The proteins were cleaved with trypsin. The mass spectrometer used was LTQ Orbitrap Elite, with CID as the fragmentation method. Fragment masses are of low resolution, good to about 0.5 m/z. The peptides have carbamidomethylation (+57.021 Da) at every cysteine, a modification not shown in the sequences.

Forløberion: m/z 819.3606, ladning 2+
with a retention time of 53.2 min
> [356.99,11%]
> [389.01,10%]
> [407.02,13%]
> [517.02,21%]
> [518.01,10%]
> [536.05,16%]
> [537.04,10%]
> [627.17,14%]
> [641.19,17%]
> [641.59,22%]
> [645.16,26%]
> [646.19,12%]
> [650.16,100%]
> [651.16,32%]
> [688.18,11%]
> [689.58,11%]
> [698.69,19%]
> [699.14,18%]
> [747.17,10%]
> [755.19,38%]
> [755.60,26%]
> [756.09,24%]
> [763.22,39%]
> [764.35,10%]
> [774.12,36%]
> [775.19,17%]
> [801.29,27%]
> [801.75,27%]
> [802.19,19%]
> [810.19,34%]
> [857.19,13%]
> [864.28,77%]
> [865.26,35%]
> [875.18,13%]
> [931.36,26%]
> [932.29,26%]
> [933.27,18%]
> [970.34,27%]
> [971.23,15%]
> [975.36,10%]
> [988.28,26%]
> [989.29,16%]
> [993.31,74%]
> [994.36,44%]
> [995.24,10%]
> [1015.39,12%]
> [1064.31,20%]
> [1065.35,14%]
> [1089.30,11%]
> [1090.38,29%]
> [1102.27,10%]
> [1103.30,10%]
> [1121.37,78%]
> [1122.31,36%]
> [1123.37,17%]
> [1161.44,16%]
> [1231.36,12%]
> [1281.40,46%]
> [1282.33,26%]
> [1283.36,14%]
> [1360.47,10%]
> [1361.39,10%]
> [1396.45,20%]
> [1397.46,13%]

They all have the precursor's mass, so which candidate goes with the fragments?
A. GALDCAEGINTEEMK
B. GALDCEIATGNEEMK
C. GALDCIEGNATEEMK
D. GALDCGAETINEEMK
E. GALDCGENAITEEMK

GALDCGAETINEEMK, labeled D. b and y ion matches: 15 for A, 17 for B, 13 for C, 22 for D and 14 for E.

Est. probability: 0.99
Assignments: b4 356.99 | y3-H2O 389.01 | y3 407.02 | b5 517.02 | b5 iso1 518.01 | y4 536.05 | b7-H2O 627.17 | y11^2+ 641.19 | b7 645.16 | b7 iso1 646.19 | y5 650.16 | y5 iso1 651.16 | y12^2+ 698.69 | y13^2+ 755.19 | y6 763.22 | y6 iso1 764.35 | b8 774.12 | b8 iso1 775.19 | parent-H2O^2+ 810.19 | b9-H2O 857.19 | y7 864.28 | y7 iso1 865.26 | b9 875.18 | b10-H2O 970.34 | b10-H2O iso1 971.23 | y8-H2O 975.36 | b10 988.28 | b10 iso1 989.29 | y8 993.31 | y8 iso1 994.36 | y9 1064.31 | y9 iso1 1065.35 | b11 1102.27 | y10 1121.37 | y10 iso1 1122.31 | b12 1231.36 | y11 1281.40 | y11 iso1 1282.33 | b13 1360.47 | b13 iso1 1361.39 | y12 1396.45 | y12 iso1 1397.46